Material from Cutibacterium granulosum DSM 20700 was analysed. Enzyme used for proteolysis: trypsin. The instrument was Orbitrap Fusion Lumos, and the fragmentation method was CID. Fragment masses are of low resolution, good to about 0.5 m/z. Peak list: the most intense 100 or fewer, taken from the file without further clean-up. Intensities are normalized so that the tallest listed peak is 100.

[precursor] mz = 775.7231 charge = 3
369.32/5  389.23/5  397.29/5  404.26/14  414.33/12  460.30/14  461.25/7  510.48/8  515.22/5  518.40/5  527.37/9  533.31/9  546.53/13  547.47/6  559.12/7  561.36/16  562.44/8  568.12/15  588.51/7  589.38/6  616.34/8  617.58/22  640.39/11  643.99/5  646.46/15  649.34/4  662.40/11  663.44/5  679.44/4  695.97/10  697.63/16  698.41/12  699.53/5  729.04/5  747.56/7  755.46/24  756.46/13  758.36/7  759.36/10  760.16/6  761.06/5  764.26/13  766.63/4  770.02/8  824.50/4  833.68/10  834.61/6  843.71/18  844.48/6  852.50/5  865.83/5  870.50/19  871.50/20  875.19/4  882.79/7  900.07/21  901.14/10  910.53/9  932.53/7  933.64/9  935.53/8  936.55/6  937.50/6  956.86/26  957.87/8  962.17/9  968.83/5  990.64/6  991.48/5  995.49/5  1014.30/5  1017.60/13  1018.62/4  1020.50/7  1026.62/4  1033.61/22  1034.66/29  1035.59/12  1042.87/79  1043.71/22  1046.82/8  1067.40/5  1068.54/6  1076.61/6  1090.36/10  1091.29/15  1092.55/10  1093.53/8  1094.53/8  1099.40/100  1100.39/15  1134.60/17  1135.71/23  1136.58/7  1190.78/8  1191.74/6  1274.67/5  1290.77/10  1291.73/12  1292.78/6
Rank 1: KLGDILYEGC[+57.0215]GVSRDEEGLSK
Match confidence: 0.99
PTMs: carbamidomethylation on C10
Molecular formula: C98H161N27O36S
Monoisotopic mass: 2324.1318 Da
Mass error: +6.7 ppm
Bond coverage: 11 of 20
From protein: Succinate dehydrogenase (sdhA, A0A9X5LTU8)
Measured neutral mass: 2324.147 Da
Order not shown by the fragments: G3-D4, Y7-E8, G9-V12, R14-D15, G18-K21
Annotation:
1099.40 → y20²⁺
1042.87 → y19²⁺
956.86 → y17²⁺
900.07 → y16²⁺
843.71 → y15²⁺
404.26 → y4
414.33 → b4
640.39 → b6
662.40 → y6
759.36 → y7-H2O
1090.36 → b20²⁺ or y20-H2O²⁺
933.64 → y8
527.37 → b5
533.31 → y5
770.02 → precursor-H2O³⁺
932.53 → b8
1020.50 → y9
663.44 → y6 M+1